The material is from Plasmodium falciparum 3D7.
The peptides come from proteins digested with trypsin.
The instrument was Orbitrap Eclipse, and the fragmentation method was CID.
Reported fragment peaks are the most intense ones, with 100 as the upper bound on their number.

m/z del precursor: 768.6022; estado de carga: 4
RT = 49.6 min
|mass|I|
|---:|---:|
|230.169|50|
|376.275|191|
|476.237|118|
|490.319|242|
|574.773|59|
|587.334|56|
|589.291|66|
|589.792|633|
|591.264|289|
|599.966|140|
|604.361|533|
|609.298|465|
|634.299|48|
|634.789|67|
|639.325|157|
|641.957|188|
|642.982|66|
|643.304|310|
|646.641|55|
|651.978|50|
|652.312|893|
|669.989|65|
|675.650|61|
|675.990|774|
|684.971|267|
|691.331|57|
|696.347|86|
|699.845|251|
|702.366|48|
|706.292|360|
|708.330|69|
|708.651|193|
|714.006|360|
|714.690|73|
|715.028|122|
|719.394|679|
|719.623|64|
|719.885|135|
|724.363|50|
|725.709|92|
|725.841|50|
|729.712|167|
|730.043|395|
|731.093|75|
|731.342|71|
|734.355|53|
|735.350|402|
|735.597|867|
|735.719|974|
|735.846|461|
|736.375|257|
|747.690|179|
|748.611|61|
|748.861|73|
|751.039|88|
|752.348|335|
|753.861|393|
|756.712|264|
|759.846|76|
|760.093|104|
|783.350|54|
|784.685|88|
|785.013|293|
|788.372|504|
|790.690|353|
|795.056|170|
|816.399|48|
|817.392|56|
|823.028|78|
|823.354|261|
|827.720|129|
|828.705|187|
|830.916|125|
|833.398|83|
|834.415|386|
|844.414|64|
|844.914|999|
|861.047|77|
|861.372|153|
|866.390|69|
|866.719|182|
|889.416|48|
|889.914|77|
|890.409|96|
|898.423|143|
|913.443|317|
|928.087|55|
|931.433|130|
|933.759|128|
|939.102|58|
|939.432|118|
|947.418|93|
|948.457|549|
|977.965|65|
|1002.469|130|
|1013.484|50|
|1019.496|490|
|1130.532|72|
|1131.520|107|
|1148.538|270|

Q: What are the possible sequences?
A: [TMT6plex]-MDDDK[TMT6plex]DVNDS[Phospho]IHEANDDNNK[TMT6plex]
Conf.: 99%

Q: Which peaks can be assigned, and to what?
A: 376.275 y1, 490.319 y2, 604.361 y3, 719.394 y4, 834.415 y5, 948.457 y6, 1019.496 y7, 1148.538 y8, 574.773 y8²⁺, 643.304 y9²⁺, 699.845 y10²⁺, 783.350 y11²⁺, 947.418 y14²⁺, 827.720 y17³⁺, 476.237 b2, 591.264 b3, 706.292 b4, 589.792 b6²⁺, 639.325 b7²⁺, 696.347 b8²⁺, 753.861 b9²⁺, 641.957 b12³⁺, 684.971 b13³⁺, 708.651 b14³⁺, 785.013 b16³⁺, 823.354 b17³⁺, 861.372 b18³⁺, 587.334 y3-NH3, 702.366 y4-NH3, 816.399 y5-H2O, 817.392 y5-NH3, 931.433 y6-NH3, 1002.469 y7-NH3, 1130.532 y8-H2O, 1131.520 y8-NH3, 634.299 y9-H2O²⁺, 634.789 y9-NH3²⁺, 691.331 y10-NH3²⁺, 734.355 y11-H3PO4²⁺, 898.423 y14-H3PO4²⁺, 788.372 b10-H3PO4²⁺, 844.914 b11-H3PO4²⁺, 913.443 b12-H3PO4²⁺, 977.965 b13-H3PO4²⁺, 1013.484 b14-H3PO4²⁺, 230.169 cleaved tag